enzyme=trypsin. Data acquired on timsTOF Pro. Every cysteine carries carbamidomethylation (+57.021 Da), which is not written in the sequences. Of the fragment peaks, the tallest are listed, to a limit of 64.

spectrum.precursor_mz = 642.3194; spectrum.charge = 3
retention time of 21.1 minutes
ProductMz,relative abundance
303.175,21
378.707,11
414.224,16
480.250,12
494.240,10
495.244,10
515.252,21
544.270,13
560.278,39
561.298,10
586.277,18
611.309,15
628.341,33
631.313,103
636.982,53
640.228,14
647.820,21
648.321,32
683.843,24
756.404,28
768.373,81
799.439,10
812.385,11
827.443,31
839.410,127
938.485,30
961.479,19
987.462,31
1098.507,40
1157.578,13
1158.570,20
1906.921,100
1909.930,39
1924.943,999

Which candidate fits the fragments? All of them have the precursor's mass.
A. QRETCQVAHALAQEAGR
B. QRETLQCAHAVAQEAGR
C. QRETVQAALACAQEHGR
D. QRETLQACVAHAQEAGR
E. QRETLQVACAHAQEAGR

Selected: D, QRETLQACVAHAQEAGR. Match counts for b and y ions: 5 for A, 11 for B, 1 for C, 17 for D and 11 for E.

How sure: firm
Matched peaks:
y3	303.175
b6++	378.707
b7++	414.224
b8++	494.240
b4	515.252
y5	560.278
b5-NH3	611.309
b5	628.341
y6	631.313
b11++	647.820
b11++ isotope	648.321
b6	756.404
y7	768.373
a7	799.439
y15-NH3++	812.385
b7	827.443
y8	839.410
y9	938.485
b8	987.462
y10	1098.507
b10	1157.578
prec	1924.943